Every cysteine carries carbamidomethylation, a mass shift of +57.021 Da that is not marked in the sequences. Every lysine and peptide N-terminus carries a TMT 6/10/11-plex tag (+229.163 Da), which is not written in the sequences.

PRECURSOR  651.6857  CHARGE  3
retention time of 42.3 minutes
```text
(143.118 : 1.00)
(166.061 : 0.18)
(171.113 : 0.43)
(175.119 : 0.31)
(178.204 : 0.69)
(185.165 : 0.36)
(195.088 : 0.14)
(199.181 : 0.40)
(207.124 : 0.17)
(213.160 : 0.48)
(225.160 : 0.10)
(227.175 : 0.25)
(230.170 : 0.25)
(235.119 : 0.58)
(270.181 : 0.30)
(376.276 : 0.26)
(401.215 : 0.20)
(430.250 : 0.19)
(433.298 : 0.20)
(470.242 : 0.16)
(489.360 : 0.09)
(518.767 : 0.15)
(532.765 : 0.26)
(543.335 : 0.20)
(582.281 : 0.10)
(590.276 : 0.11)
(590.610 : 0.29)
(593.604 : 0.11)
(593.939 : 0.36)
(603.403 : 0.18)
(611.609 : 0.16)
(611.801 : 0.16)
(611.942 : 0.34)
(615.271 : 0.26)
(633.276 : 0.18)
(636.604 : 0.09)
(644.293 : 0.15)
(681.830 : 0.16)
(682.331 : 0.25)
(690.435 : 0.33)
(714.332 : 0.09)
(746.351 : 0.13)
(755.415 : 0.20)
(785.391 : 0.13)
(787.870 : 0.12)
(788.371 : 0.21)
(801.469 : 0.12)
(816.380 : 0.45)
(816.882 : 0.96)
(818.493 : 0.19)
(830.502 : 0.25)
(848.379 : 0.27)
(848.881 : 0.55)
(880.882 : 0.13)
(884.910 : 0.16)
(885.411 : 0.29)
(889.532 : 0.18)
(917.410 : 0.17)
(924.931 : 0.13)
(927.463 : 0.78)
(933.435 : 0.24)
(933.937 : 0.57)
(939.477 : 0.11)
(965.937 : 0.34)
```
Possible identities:
  AELPN(deam)GDHAQSGLGK	0.98
Chemical formula: C78[13C]8H139N21[15N]2O28
Precursor error: -0.8 ppm
Bond coverage: 10 of 14
Fragment matches: 927.46 -> b(7), 690.44 -> y(5), 376.28 -> y(1), 532.77 -> b(8)++, 230.17 -> tag ion, 755.42 -> b(5), 543.34 -> b(3), 433.30 -> y(2), 818.49 -> y(6), 430.25 -> b(2), 889.53 -> y(7), 603.40 -> y(4), 801.47 -> y(6)-NH3

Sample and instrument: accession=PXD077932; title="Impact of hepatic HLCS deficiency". Organism(s): Mus musculus. Sample details: run type: fraction series; material: liver; genotype: Hlcs floxed; time: 24 h fasted; tmt mix: eGFP-injected control and iCre-injected Hlcs liver knockout; fraction: 16. Proteolytic enzyme: trypsin. Precursors were fragmented using HCD; instrument: Orbitrap Fusion Lumos.